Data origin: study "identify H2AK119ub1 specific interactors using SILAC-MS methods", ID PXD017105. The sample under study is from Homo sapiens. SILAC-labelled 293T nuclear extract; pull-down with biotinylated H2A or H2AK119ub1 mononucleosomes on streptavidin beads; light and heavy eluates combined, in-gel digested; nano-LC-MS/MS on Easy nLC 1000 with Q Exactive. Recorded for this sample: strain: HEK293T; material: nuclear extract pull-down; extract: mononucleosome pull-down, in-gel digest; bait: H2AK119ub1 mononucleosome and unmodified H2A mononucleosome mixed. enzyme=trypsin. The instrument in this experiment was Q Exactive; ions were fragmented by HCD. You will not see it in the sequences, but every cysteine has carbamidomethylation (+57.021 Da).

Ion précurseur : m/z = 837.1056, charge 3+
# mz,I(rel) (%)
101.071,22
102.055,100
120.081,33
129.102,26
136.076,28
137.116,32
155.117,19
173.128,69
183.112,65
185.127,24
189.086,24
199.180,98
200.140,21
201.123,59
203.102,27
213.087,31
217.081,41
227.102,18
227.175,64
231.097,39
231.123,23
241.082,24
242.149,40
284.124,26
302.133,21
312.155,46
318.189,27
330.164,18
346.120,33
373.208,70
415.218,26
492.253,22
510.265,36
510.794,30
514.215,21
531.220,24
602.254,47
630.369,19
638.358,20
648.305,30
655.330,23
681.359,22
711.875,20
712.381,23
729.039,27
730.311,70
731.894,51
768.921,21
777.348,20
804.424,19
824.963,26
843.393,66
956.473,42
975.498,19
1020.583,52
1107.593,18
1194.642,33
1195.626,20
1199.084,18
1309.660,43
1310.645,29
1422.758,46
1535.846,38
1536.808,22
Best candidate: LSETEDSVIIIDSSPTALKHPEK, almost certain
PTMs: none; Elemental formula: C109H181N27O40; Theoretical neutral mass: 2508.2959 Da; Cleavages seen: 11 of 22; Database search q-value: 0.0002
Peak assignments: immonium E 102.055 | y(1)-H2O 129.102 | a(2) 173.128 | b(2)-H2O 183.112 | b(2) 201.123 | int. DSV-H2O 284.124 | int. DSV 302.133 | b(3)-H2O 312.155 | b(3) 330.164 | int. TED 346.120 | y(3) 373.208 | int. DSVI 415.218 | y(4)-H2O 492.253 | y(4) 510.265 | y(9)²⁺ 510.794 | y(5) 638.358 | y(12)²⁺ 655.330 | y(13)²⁺ 711.875 | y(13)²⁺+i 712.381 | y(15)²⁺ 824.963 | y(9) 1020.583 | y(11) 1194.642 | y(12) 1309.660 | y(13) 1422.758 | y(14) 1535.846